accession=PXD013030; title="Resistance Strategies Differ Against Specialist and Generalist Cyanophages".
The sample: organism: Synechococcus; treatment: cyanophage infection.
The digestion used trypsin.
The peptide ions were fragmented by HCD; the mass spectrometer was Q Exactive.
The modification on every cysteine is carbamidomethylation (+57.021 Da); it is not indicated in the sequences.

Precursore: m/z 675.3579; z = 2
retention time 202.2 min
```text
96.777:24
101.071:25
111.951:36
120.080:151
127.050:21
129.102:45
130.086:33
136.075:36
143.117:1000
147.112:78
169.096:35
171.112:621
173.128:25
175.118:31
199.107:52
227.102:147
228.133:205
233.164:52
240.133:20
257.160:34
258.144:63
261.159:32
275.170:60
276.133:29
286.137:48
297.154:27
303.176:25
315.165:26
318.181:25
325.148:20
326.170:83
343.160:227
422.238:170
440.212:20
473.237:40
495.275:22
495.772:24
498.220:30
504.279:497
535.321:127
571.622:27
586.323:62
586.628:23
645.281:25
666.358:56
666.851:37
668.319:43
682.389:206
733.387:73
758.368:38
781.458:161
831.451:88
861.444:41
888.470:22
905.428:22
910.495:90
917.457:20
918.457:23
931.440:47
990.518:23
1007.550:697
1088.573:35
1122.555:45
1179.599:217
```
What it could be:
1. GLGDPEVFLFQK (prob. 0.99)
Modified residues: none; Elemental formula: C64H96N14O18; Matched intensity: 86%
Peak annotations:
ion	m/z
Imm-Q	101.071
Imm-F	120.080
y1-H2O	129.102
y1-NH3	130.086
a2	143.117
y1	147.112
b2	171.112
PE-CO internal	199.107
PE internal	227.102
b3	228.133
FL-CO internal	233.164
y2-H2O	257.160
y2-NH3	258.144
FL internal	261.159
y2	275.170
FQ internal	276.133
LGD internal	286.137
a4	315.165
b4-H2O	325.148
PEV internal	326.170
b4	343.160
y3	422.238
b5	440.212
PEVF internal	473.237
y8-H2O++	495.275
y8-H2O++ iso1	495.772
y8++	504.279
y4	535.321
PEVFL internal	586.323
b7	668.319
y5	682.389
PEVFLF internal	733.387
y6	781.458
y7	910.495
y8-NH3	990.518
y8	1007.550
y10	1179.599